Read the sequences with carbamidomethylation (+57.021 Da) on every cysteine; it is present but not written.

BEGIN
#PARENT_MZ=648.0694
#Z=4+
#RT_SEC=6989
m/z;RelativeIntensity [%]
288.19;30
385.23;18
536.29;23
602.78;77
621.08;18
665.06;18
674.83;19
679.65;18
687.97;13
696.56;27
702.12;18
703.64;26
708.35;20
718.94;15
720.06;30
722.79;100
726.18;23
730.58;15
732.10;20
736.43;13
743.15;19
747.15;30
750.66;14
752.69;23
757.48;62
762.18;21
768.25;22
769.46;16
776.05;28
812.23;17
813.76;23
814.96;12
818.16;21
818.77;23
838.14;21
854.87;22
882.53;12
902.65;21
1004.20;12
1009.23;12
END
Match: HGEIVHIECELNFEIHGSAEIR
Reliability: probable
Modifications: only the fixed ones | Bonds covered: 6 of 21 | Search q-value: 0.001 | Protein match: Coagulation factor XIII B chain (F13B, P05160) | Position in protein: 294-315 | Precursor neutral mass: 2588.248 Da | Residues the ladder does not order: H1-V5, H6-E8, L11-E14, I15-E20, I21-R22
Marked peaks: [(288.19, "y2"), (882.53, "y8"), (757.48, "y13++"), (838.14, "y14++"), (536.29, "b5"), (602.78, "b10++"), (854.87, "b14++"), (768.25, "b20+++ or b7-H2O")]

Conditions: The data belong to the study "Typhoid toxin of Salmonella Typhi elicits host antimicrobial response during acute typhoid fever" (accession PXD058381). Source species: Homo sapiens. The sample: material: blood plasma, immunodepleted of 14 abundant proteins. The sample was digested using trypsin. MS/MS on LTQ Orbitrap Elite, fragmentation by CID. Fragment tolerance: 0.5 m/z.